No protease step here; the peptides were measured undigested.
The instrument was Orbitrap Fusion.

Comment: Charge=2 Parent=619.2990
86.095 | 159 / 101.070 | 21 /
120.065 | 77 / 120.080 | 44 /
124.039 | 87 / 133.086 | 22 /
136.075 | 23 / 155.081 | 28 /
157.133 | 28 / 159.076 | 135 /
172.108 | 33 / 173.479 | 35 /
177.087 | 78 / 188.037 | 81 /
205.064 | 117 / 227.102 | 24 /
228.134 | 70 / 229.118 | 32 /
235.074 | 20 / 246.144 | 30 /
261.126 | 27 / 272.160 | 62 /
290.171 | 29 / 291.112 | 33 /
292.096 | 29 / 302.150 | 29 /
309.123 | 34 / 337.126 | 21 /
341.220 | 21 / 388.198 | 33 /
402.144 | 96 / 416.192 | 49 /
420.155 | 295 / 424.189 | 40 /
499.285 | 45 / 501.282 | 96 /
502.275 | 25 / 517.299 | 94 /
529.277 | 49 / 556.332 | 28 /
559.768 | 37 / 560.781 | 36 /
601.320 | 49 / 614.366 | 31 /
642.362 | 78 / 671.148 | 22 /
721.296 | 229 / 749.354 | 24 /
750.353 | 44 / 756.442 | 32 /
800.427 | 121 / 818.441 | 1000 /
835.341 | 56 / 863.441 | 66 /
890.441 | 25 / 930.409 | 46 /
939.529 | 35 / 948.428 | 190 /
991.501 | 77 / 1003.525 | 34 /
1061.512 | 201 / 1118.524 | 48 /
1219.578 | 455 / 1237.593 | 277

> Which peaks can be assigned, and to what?
immonium L/I 86.095
immonium Q 101.070
y1 120.065
immonium F 120.080
internal PG 155.081
y2-H2O 159.076
y2 177.087
b2 205.064
internal GGI 228.134
internal M[Oxidation]S 235.074
y3-H2O 272.160
y3 290.171
b3 292.096
internal PGF 302.150
internal GGIL 341.220
b4-H2O 402.144
internal PGFGG 416.192
b4 420.155
y6-H2O 499.285
y6 517.299
internal PGFGGI 529.277
b7 721.296
y9-H2O 800.427
y9 818.441
b9 835.341
b10-H2O 930.409
b10 948.428
b11 1061.512
b12 1118.524
precursor 1237.593

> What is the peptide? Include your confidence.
{"GM[Oxidation]SQPGFGGILGT": "99%"}

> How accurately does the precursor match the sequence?
The theoretical m/z is 619.2977, which gives an error of +2.1 ppm.

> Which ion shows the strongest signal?
The m/z 818.441 peak is y9, meaning the last 9 residues (PGFGGILGT), charge 1+.

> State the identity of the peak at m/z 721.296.
m/z 721.296: b7, the first 7 residues (GMSQPGF), charge 1+.

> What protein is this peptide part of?
Transcription factor 12 (TCF12, Q99081), residues 243 to 255.